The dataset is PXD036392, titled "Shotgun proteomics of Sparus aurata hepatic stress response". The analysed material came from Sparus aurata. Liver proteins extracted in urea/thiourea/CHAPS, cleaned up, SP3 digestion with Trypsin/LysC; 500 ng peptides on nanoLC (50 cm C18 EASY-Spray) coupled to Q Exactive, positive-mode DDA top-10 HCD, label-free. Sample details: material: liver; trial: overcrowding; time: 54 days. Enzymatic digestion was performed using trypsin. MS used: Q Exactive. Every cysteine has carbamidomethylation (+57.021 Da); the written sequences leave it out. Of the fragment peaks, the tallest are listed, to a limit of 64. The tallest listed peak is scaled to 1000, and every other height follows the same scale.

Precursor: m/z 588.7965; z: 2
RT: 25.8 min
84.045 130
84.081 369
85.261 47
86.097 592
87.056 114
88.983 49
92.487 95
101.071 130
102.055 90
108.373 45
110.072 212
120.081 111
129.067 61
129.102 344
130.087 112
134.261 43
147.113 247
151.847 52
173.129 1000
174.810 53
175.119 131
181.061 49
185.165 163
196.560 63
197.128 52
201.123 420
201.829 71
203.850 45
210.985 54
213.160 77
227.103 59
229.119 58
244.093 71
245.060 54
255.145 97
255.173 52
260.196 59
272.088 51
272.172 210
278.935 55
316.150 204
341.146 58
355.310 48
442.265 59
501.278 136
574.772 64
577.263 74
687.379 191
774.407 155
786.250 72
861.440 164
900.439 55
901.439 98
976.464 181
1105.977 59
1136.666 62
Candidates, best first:
#1 SLDSSVSTQPR [0.99]
PTMs: none; Chemical formula: C47H81N15O20; Calculated monoisotopic mass: 1175.5782 Da; Residues whose order the peaks leave open: S1-L2, V6-S7, T8-Q9
Marked peaks:
- 84.045: Q-NH3 immonium
- 86.097: L/I immonium
- 101.071: Q immonium
- 173.129: a(2)
- 175.119: y(1)
- 201.123: b(2)
- 229.119: LD internal
- 255.145: y(2)-NH3
- 272.172: y(2)
- 316.150: b(3)
- 501.278: y(4)
- 687.379: y(6)
- 774.407: y(7)
- 861.440: y(8)
- 976.464: y(9)